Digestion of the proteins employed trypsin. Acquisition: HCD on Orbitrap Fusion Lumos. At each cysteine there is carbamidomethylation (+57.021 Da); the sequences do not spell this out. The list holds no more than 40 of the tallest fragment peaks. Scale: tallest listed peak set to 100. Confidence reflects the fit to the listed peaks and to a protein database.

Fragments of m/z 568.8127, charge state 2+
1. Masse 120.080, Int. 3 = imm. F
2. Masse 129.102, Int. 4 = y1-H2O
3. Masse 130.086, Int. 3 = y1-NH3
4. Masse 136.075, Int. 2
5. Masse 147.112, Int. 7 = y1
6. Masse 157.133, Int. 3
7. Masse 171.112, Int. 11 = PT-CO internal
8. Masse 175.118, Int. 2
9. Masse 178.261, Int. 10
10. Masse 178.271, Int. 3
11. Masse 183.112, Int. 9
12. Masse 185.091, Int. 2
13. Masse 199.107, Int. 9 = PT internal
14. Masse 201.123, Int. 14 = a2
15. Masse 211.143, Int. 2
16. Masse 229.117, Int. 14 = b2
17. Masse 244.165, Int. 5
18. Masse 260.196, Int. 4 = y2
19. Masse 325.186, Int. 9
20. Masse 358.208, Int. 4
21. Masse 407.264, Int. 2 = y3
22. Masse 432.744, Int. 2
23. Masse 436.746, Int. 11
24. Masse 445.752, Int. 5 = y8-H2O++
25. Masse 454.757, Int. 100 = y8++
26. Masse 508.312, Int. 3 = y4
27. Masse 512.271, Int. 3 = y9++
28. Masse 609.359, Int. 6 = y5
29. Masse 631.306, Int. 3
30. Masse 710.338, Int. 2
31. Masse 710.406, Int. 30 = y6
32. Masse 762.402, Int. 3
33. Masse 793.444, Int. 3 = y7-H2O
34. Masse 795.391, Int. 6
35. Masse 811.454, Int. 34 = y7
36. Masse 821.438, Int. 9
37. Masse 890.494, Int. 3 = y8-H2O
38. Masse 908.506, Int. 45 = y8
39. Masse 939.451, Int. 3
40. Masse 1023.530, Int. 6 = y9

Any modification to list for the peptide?
No.

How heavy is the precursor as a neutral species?
Neutral mass: 1135.611 Da; formula: (m/z − 1.00728) × 2.

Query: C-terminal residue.
K (lysine).

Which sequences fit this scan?
- LDPTTTTFLK	high

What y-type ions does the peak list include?
y1, y2, y3, y4, y5, y6, y7, y8 and y9.

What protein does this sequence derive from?
Protein NDRG4 (NDRG4, A0A2I3LPF6, Papio anubis), residues 347 to 356.

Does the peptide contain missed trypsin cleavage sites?
Missed cleavages: none.